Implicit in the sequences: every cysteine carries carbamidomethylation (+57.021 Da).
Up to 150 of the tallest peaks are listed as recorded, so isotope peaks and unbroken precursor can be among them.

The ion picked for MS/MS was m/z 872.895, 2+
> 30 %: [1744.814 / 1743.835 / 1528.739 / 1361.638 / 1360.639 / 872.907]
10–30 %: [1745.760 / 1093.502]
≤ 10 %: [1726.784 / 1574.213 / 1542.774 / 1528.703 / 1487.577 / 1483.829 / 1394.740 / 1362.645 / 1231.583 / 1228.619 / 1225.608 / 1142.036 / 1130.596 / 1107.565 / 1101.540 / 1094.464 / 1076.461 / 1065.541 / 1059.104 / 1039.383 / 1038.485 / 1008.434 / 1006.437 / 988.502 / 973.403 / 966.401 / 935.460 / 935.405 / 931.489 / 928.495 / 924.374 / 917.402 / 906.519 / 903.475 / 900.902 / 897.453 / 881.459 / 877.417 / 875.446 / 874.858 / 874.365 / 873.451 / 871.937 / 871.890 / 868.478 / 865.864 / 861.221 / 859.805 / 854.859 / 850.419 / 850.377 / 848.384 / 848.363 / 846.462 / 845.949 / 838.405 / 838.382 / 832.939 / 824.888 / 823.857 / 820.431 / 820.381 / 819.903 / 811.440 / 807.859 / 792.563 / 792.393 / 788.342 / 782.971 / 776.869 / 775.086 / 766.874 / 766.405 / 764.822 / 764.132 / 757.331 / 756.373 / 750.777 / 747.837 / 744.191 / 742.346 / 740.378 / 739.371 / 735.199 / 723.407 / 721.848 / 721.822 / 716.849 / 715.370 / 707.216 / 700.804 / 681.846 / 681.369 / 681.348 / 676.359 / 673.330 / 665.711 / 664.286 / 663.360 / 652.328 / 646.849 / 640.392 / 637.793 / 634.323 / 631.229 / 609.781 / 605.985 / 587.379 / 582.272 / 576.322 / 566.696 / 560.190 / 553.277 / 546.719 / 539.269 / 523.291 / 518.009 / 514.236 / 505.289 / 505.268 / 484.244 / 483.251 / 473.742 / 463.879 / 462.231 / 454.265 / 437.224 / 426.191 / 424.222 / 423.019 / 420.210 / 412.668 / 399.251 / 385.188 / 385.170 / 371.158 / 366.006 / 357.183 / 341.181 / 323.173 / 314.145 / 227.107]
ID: SEPAPGISASPSEDNMR (0.70) / something else (0.30)
Measured neutral mass: 1743.775 Da
Fragment assignments: 357.183: a4; 385.170: b4; 420.210: y3; 634.323: b7-18; 652.328: b7; 664.286: y5; 739.371: b8; 792.393: b9-18; 820.381: y16-18^2+; 848.363: y7; 872.907: p^2+; 897.453: b10; 917.402: y8-18; 935.405: y8; 1006.437: y9; 1076.461: y10-17; 1360.639: y13; 1361.638: y13 13C; 1362.645: y13 13C2; 1528.739: y15

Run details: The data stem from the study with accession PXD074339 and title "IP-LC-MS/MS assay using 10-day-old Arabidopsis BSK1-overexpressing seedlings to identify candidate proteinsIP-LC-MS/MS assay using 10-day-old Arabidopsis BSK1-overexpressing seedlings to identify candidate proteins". Organism: Arabidopsis thaliana. Cleaved with trypsin. The peptide ions were fragmented by CID; the mass spectrometer was timsTOF Pro.